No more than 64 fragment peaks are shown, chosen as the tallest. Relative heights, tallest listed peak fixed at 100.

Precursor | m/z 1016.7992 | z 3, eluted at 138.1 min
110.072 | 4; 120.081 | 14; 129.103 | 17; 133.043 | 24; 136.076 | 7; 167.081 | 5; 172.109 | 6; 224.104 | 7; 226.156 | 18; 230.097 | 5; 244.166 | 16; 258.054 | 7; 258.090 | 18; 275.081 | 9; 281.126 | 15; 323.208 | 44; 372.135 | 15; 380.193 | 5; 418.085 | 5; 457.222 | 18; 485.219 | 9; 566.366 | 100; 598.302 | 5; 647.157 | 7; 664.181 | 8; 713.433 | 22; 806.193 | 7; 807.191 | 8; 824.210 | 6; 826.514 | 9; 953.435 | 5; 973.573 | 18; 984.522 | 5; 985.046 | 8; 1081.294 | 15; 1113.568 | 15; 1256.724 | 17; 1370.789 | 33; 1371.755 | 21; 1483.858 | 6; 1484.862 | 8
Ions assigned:
566.37	y5
323.21	int. PPK
1370.79	y13
133.04	a1
713.43	y6
258.09	int. C[Carbamidomethyl]P
973.57	y8
226.16	y2-H2O
129.10	y1-H2O
1256.72	y11
244.17	y2
1081.29	b8
372.14	int. PGC[Carbamidomethyl]G
120.08	imm F
275.08	b2
485.22	int. PGC[Carbamidomethyl]GL
826.51	y7
807.19	b6-NH3
664.18	b5
1484.86	y14 M+1
647.16	b5-NH3
806.19	b6-H2O
258.05	b2-NH3
1483.86	y14
824.21	b6
230.10	int. C[Carbamidomethyl]P-CO
598.30	int. PGC[Carbamidomethyl]GLL
418.09	b3-NH3
Peptide call: C[Carbamidomethyl]NC[Carbamidomethyl]NN[Deamidated]C[Carbamidomethyl]PC[Carbamidomethyl]PGC[Carbamidomethyl]GLLGGPSVFIFPPKPK, 0.55; or C[Carbamidomethyl]NC[Carbamidomethyl]N[Deamidated]NC[Carbamidomethyl]PC[Carbamidomethyl]PGC[Carbamidomethyl]GLLGGPSVFIFPPKPK, 0.30
The fragments leave the site open.

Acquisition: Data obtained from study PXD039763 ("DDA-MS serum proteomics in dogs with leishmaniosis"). Source species: Canis lupus familiaris. Recorded for this sample: material: serum; extract: SCX elution 100 mM NH4HCO3. The peptides result from digestion with trypsin. The experiment used Q Exactive as its mass spectrometer.